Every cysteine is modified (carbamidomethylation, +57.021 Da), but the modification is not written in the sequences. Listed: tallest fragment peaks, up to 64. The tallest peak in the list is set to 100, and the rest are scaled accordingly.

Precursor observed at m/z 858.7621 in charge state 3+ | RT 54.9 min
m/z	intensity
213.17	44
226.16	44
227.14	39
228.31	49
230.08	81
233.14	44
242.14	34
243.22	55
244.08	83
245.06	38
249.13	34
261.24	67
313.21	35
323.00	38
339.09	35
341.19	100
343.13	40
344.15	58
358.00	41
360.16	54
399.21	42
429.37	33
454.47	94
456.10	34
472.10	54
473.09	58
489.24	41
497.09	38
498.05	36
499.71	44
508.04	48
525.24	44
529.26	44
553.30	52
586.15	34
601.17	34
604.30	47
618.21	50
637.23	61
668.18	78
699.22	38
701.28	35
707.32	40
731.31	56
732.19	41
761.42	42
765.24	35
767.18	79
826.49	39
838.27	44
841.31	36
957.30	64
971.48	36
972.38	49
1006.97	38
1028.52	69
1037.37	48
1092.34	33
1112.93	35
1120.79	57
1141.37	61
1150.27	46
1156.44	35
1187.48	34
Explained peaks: y2 = 261.24 | y3 = 360.16 | y4 = 489.24 | y5 = 618.21 | y6 = 731.31 | y10 = 1187.48 | b2 = 230.08 | b3 = 344.15 | b4 = 473.09 | b5 = 586.15 | b6 = 701.28
Interpretation: TQNEIDNQAIFINDNILEEVNK
Conf.: confident
Also possible: none in contention
Modified residues: none | Chemical formula: C110H176N30O41 | Bonds covered: 11 of 21 | Protein match: Uncharacterized protein YyaP (yyaP, P37508) | Location: 91-112 | Neutral mass: 2573.264 Da | Order not shown by the fragments: T1-Q2, N7-I12, N13-I16, N21-K22

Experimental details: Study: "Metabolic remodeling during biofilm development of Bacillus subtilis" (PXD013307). The sample was obtained from Bacillus subtilis subsp. subtilis NCIB 3610 = ATCC 6051 = DSM 10. Conditions of this sample: strain: NCIB 3610; material: pellicle biofilm cells; time: 28 h. The protease here was trypsin. Fragmentation was done with HCD. Fragment masses are of low resolution, good to about 0.5 m/z.